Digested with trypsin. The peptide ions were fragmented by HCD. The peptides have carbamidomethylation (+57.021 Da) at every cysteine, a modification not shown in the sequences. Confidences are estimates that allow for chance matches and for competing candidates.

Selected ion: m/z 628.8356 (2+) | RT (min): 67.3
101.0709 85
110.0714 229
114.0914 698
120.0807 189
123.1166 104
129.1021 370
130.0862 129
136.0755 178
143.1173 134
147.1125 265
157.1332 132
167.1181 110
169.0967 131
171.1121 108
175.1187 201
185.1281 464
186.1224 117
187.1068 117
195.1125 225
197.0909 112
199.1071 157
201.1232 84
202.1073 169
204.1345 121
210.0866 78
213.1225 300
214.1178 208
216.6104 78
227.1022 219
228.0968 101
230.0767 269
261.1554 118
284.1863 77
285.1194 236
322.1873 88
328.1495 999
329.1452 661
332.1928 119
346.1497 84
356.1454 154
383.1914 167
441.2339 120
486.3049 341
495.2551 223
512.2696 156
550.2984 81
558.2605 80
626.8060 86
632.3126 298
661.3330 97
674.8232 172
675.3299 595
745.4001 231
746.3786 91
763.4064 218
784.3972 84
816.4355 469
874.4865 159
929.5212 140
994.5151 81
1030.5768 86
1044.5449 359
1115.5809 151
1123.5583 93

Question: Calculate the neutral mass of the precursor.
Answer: (m/z − 1.00728) × 2 = 1255.657 Da.

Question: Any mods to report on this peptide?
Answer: Yes, as follows: acetylation on the N-terminus.

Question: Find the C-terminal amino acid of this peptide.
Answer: Residue: lysine (K).

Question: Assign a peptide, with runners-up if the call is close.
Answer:
1) [+42.0106]-VADIALHYANK | 0.90

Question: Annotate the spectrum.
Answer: b3 = 328.1495, a1 = 114.0914, y7 = 816.4355, a2 = 185.1281, y1-H2O = 129.1021, y9 = 1044.5449, b2 = 213.1225, y5 = 632.3126, y1 = 147.1125, y6 = 745.4001, imm(H) = 110.0714, b2-H2O = 195.1125, y4 = 495.2551, imm(Y) = 136.0755, b5 = 512.2696, y10 = 1115.5809, y8 = 929.5212, y1-NH3 = 130.0862, b4 = 441.2339, y3 = 332.1928, y2 = 261.1554, internal ALH = 322.1873

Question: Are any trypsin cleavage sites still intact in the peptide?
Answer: Count: 0.